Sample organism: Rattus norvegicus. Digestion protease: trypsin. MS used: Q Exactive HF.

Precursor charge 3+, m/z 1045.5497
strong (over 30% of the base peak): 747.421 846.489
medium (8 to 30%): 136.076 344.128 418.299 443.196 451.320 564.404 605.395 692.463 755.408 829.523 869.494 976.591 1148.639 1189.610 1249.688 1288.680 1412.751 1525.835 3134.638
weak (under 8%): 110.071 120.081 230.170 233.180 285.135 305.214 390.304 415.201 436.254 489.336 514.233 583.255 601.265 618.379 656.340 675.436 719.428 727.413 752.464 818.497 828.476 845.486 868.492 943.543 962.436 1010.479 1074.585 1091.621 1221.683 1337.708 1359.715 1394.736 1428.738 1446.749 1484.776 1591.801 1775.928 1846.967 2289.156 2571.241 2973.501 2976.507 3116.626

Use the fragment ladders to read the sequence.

The precursor's neutral mass is 3133.627 Da, given m/z 1045.5497 and charge 3+.

Start at 19.018 (water plus a proton) and follow the y series from the C-terminus:
y1 451.320: +432.302 = K(+304.21)
y2 564.404: +113.084 = L/I
y3 692.463: +128.059 = Q
y4 829.523: +137.060 = H
y5 976.591: +147.068 = F
y6 1091.621: +115.030 = D
y7 1148.639: +57.018 = G
y8 1249.688: +101.049 = T
y9 1412.751: +163.063 = Y
y10 1525.835: +113.084 = L/I
y12 1775.928: +250.093 = a gap (could be S + Y, in either order)
y13 1846.967: +71.039 = A
y ion 2289.156: +442.189 = an unread stretch
The whole peptide (MH+) lies 845.48 above the last y ion, matching an unread stretch

b series, read from the N-terminus, beginning at a proton (1.007):
b1 418.299: +417.292 = L/I with the terminal +304.21
b2 489.336: +71.037 = A
b3 618.379: +129.043 = E
b4 747.421: +129.042 = E
b5 846.489: +99.068 = V
b6 943.543: +97.054 = P
b7 1074.585: +131.042 = M
b8 1189.610: +115.025 = D
b9 1288.680: +99.070 = V
b10 1359.715: +71.035 = A
b11 1446.749: +87.034 = S
b ion 2571.241: +1124.492 = an unread stretch
What remains between the final b ion and the whole peptide (MH+, less water)? 545.38 = a gap (could be K(+304.21) + L/I, in either order)

b 1446.749 plus y 1525.835 differs from the neutral mass plus two protons by 163.06 = Y

We match the spectrum to [+304.2071]-LAEEVPMDVASYLYTGDFHQLK[+304.2071], calculated mass 3133.629 Da. The mass differences alone cannot distinguish L from I.

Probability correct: 99%
Ion assignments: 451.320: y1, 564.404: y2, 692.463: y3, 829.523: y4, 976.591: y5, 1091.621: y6, 1148.639: y7, 1249.688: y8, 1412.751: y9, 1525.835: y10, 1775.928: y12, 1846.967: y13, 2289.156: y17, 418.299: b1, 489.336: b2, 618.379: b3, 747.421: b4, 846.489: b5, 943.543: b6, 1074.585: b7, 1189.610: b8, 1288.680: b9, 1359.715: b10, 1446.749: b11, 2571.241: b20, 675.436: y3-NH3, 1394.736: y9-H2O, 828.476: b5-H2O, 1428.738: b11-H2O, 1591.801: b12-H2O, 390.304: a1, 719.428: a4, 818.497: a5, 3134.638: prec, 285.135: internal FH, 344.128: internal PMD, 443.196: internal VPMD, 514.233: internal PMDVA, 601.265: internal PMDVAS, 110.071: H immonium, 120.081: F immonium, 136.076: Y immonium, 305.214: whole tag